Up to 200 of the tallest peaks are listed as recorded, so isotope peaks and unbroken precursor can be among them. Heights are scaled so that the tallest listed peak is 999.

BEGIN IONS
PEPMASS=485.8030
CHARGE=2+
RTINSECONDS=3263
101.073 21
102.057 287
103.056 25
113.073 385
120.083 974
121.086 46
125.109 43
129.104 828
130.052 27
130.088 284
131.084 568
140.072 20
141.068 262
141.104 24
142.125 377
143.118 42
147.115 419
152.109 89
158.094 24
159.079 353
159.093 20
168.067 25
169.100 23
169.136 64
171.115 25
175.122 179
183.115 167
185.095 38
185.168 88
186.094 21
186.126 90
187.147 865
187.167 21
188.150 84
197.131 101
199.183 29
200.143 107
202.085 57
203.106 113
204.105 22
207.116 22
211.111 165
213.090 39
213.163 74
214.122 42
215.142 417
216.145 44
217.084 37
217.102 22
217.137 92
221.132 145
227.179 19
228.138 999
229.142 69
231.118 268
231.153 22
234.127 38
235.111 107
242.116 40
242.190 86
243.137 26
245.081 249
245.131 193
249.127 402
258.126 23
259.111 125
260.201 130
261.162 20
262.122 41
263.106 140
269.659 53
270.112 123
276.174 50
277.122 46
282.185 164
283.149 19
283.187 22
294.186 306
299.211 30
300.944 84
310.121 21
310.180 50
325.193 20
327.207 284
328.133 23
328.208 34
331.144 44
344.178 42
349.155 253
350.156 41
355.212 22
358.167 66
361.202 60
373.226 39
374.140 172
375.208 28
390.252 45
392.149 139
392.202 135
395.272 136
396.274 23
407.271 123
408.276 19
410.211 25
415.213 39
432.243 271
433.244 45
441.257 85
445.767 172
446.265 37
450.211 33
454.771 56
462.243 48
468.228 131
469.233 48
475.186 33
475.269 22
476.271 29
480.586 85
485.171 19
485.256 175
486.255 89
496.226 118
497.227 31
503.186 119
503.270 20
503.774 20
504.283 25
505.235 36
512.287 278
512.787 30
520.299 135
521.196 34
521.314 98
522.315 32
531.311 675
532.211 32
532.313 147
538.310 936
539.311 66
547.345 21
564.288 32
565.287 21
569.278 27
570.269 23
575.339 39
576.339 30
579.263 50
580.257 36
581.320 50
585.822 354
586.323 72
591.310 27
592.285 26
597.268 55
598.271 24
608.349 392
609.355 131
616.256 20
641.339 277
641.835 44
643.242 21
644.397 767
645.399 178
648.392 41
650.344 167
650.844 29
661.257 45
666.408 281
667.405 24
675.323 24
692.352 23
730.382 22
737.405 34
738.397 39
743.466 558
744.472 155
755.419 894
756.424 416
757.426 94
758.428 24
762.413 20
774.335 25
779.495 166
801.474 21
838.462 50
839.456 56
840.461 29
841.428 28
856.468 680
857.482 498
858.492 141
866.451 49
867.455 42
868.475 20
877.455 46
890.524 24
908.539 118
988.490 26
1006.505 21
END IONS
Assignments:
- y1, 175.122
- y2, 361.202
- y3, 432.243
- y4, 531.311
- y5, 644.397
- y6, 743.466
- b2, 228.138
- b3, 327.207
- y1-17, 158.094
- y2-17, 344.178
- y3-17, 415.213
- b2-17, 211.111
- b3-17, 310.180
- a2, 200.143
- a3, 299.211
- imm(W), 159.093
- b2+i, 229.142
- b3+i, 328.208
- y3+i, 433.244
- y4+i, 532.313
- y5+i, 645.399
- y6+i, 744.472
Peptide call: LNVLVAWR - near certain
PTMs: none; Molecular formula: C46H75N13O10; Theoretical neutral mass: 969.5760 Da; Share of listed intensity explained: 19%; Cleavages seen: 6 of 7; Source protein: Carboxymuconolactone decarboxylase family protein (ydfG, A0A1D2LRB8); Location: 70-77
Likely interfering peptide: GTEFDELKPFFK (3+, m/z 486.59): y1 147.115, b2 159.079, y2 294.186, y3 441.257, y4 538.310, y5 666.408, y6 779.495, y7 908.539

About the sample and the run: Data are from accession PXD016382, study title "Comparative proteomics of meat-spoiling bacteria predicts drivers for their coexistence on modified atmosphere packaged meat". Recorded for this sample: material: bacterial cells; medium: meat simulation medium; time: exponential growth phase. The protease here was trypsin. Instrument and fragmentation method: Q Exactive HF-X, HCD.